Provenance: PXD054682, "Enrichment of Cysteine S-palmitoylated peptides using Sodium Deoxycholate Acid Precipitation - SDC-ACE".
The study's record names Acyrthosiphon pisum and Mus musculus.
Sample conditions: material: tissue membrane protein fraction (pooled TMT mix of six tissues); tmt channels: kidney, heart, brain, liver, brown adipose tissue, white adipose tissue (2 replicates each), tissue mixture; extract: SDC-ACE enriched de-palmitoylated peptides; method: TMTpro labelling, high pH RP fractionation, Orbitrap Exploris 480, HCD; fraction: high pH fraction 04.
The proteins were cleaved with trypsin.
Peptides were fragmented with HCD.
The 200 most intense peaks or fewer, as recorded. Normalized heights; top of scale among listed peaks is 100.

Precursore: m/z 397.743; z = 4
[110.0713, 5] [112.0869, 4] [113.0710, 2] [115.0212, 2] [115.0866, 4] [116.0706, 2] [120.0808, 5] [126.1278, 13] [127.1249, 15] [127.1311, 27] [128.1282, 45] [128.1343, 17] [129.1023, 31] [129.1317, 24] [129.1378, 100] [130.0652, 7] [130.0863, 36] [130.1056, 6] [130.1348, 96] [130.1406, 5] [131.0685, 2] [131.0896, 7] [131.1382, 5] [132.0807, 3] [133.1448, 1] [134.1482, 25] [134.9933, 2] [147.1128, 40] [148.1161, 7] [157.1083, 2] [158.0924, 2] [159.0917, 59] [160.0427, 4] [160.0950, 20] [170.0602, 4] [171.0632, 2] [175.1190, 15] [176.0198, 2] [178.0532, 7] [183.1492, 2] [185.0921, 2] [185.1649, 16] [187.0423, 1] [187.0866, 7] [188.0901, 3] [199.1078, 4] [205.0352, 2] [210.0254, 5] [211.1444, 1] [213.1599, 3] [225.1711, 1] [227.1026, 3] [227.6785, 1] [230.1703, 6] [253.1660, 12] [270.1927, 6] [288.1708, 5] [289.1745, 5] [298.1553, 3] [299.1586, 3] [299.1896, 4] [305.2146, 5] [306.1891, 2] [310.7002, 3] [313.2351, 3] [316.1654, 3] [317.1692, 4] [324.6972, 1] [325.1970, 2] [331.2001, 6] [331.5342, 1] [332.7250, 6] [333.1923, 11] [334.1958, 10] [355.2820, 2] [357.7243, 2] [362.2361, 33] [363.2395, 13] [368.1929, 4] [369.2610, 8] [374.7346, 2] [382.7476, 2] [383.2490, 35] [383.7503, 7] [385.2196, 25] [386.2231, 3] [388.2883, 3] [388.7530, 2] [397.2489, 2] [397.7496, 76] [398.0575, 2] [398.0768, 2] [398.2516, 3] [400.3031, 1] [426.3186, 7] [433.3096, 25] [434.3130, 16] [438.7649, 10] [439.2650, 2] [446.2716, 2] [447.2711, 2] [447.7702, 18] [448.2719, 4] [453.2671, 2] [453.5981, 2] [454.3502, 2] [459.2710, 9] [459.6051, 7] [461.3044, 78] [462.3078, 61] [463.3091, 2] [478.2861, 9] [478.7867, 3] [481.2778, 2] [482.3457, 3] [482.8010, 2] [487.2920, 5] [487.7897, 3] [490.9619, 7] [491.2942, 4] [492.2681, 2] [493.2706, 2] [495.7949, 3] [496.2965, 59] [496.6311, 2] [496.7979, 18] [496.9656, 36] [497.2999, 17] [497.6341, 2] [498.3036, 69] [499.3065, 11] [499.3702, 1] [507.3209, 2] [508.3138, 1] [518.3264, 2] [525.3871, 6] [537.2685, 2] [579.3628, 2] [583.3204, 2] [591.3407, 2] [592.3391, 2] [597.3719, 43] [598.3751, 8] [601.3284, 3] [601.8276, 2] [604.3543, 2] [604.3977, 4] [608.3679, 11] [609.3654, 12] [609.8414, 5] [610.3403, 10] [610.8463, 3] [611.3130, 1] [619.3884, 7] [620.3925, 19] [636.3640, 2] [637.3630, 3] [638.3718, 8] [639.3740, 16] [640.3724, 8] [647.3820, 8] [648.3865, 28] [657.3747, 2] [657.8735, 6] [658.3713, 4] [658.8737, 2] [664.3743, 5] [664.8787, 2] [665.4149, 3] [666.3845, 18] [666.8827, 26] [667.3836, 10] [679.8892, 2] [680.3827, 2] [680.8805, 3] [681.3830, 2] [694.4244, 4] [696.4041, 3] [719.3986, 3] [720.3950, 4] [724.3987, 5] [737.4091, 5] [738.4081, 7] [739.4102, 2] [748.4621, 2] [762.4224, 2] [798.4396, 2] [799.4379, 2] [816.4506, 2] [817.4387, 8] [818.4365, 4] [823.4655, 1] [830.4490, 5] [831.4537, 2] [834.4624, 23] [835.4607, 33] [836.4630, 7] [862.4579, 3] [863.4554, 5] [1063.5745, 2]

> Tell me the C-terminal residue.
Arginine, i.e. R.

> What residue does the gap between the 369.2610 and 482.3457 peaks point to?
The separation is 113.0847, consistent with leucine or isoleucine (L/I) at residue mass 113.0841.

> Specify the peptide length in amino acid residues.
11 residues in total.

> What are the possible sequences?
VIRLDPETGK[+304.2071]R
Probability correct: 0.99

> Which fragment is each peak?
112.09 immonium R-NH3, 126.13 reporter ion, 127.12 reporter ion, 127.13 reporter ion, 128.13 reporter ion, 128.13 reporter ion, 129.13 reporter ion, 129.14 reporter ion, 130.13 reporter ion, 130.14 reporter ion, 131.14 reporter ion, 133.14 reporter ion, 134.15 reporter ion, 157.11 y1-H2O, 158.09 y1-NH3, 175.12 y1, 185.16 a2, 213.16 b2, 299.19 b5^2+, 305.21 whole tag, 331.20 y6^3+, 331.53 y6^3+ 13C, 332.73 y3^2+, 369.26 b3, 374.73 y4-NH3^2+, 383.25 y4^2+, 383.75 y4^2+ 13C, 385.22 RLD internal, 386.22 RLD internal 13C, 438.76 y5-H2O^2+, 439.27 y5-H2O^2+ 13C, 447.77 y5^2+, 448.27 y5^2+ 13C, 454.35 a4, 459.27 y9^3+, 459.61 y9^3+ 13C, 482.35 b4, 487.29 y6-H2O^2+, 487.79 y6-H2O^2+ 13C, 496.30 y6^2+, 496.80 y6^2+ 13C, 496.97 y10^3+, 497.30 y10^3+ 13C, 497.63 y10^3+ 13C2, 498.30 IRLD internal, 499.31 IRLD internal 13C, 579.36 b5-H2O, 597.37 b5, 598.38 b5 13C, 679.89 y9-NH3^2+, 694.42 b6, 748.46 y4-NH3, 823.47 b7

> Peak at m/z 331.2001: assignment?
m/z 331.2001, ion y6^3+, the last 6 residues (PETGKR), charge 3+.

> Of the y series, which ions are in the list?
y1, y3, y4, y5, y6, y9 and y10.

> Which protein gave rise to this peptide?
Regucalcin (Rgn, Q64374, Mus musculus), residues 224 to 234.